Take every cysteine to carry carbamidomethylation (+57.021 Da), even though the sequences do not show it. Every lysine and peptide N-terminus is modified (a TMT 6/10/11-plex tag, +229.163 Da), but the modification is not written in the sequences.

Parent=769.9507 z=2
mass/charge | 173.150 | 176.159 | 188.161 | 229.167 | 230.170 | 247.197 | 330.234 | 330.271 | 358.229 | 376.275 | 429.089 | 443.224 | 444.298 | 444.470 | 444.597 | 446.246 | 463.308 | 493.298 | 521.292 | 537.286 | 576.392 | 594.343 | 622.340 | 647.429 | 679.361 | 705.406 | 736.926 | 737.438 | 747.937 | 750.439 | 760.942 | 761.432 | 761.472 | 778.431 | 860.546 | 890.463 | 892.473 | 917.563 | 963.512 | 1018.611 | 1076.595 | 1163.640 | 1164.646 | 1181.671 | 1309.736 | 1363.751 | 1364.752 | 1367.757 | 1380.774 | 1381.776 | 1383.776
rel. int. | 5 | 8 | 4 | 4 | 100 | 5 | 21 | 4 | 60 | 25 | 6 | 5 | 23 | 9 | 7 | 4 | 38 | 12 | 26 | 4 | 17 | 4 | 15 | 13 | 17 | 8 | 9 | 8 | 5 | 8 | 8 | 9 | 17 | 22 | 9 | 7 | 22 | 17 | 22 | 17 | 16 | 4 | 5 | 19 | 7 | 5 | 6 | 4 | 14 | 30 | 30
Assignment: QYTGVNAISK (confidence 99%)
Molecular formula: C63[13C]8H117N15[15N]2O20
Theoretical neutral mass: 1537.8870 Da
Intensity explained: 71%
Cleavages seen: 9 of 9
Protein: Actin-related protein 3 (Actr3, Q4V7C7)
Position in protein: 255-264
Neutral mass: 1537.887 Da
Fragment annotation: 230.17 -> tag ion, 330.23 -> a1, 358.23 -> b1, 376.28 -> y1, 463.31 -> y2, 493.30 -> a2, 521.29 -> b2, 576.39 -> y3, 594.34 -> a3, 622.34 -> b3, 647.43 -> y4, 679.36 -> b4, 750.44 -> a5, 760.94 -> p-H2O++, 761.43 -> p-NH3++, 761.47 -> y5, 778.43 -> b5, 860.55 -> y6, 892.47 -> b6, 917.56 -> y7, 963.51 -> b7, 1018.61 -> y8, 1076.60 -> b8, 1164.65 -> y9-NH3, 1181.67 -> y9

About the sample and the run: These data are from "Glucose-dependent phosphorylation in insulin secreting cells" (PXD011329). The material is from Rattus norvegicus. Digestion of the proteins employed trypsin. Tandem mass spectra were obtained on LTQ Orbitrap Elite.